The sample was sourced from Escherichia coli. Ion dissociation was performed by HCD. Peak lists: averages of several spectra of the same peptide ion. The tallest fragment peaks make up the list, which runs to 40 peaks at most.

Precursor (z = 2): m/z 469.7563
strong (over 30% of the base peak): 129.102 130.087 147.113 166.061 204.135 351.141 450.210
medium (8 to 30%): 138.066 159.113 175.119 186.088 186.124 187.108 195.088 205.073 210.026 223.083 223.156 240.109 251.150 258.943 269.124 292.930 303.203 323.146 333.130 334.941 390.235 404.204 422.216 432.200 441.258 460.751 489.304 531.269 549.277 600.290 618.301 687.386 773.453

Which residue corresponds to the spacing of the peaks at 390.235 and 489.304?
The gap equals 99.069 and corresponds to valine (V), which has a residue mass of 99.068.

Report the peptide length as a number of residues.
Its length is 9 residues.

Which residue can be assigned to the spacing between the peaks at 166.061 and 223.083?
Gap: 57.022 | Match: glycine (G) | Residue mass: 57.021

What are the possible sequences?
[Formyl]-HGQVVSVGK
Reliability: 99%
Runners-up: none found

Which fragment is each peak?
129.10 -> y1-H2O; 204.14 -> y2; 166.06 -> b1; 351.14 -> b3; 450.21 -> b4; 130.09 -> y1-NH3; 147.11 -> y1; 186.12 -> y2-H2O; 618.30 -> b6-H2O; 390.24 -> y4; 432.20 -> b4-H2O; 333.13 -> b3-H2O; 460.75 -> precursor-H2O(2+); 303.20 -> y3; 223.08 -> b2; 422.22 -> a4; 531.27 -> b5-H2O; 489.30 -> y5; 323.15 -> a3; 195.09 -> a2; 187.11 -> y2-NH3; 549.28 -> b5; 138.07 -> a1; 186.09 -> int GQ; 205.07 -> b2-H2O; 773.45 -> y8